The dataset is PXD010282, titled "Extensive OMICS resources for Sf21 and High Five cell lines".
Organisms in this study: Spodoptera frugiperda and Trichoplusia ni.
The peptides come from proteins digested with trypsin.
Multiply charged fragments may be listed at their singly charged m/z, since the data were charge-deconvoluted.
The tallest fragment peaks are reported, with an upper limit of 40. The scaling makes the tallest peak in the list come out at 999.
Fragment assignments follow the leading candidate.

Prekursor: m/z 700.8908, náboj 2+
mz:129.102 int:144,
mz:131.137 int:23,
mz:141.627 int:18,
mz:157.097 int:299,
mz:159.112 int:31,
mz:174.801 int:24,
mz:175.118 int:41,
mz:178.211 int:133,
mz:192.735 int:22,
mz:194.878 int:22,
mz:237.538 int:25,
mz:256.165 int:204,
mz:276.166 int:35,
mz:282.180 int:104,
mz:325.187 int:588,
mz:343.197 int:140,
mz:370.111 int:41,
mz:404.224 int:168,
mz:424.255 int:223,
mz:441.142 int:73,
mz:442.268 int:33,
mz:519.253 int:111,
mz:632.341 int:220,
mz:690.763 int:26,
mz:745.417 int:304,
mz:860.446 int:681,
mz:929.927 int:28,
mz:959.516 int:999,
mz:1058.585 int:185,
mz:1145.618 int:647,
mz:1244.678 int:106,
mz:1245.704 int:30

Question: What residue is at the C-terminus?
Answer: R, that is, arginine.

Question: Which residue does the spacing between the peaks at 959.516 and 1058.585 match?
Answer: A residue mass of 99.068, that of valine (V), matches the observed gap of 99.069.

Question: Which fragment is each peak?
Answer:
mz,ion
175.118,y1 +R
276.166,y2 +T
404.224,y3 +Q
519.253,y4 +D
632.341,y5 +I
745.417,y6 +I
860.446,y7 +D
959.516,y8 +V
1058.585,y9 +V
1145.618,y10 +S
1244.678,y11 +V
157.097,b1 +[+43.0058]-L
256.165,b2 +V
343.197,b3 +S
442.268,b4 +V
325.187,b3-H2O
424.255,b4-H2O
129.102,a1

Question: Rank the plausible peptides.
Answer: [+43.0058]-LVSVVDIIDQTR, probable

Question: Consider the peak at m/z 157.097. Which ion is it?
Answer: m/z 157.097 is due to b1, that is, the first residue (L), charge 1+.

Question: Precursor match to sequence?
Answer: By calculation the m/z is 700.8908, which means an error of 0.0 ppm.

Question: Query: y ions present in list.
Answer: y1, y2, y3, y4, y5, y6, y7, y8, y9, y10 and y11.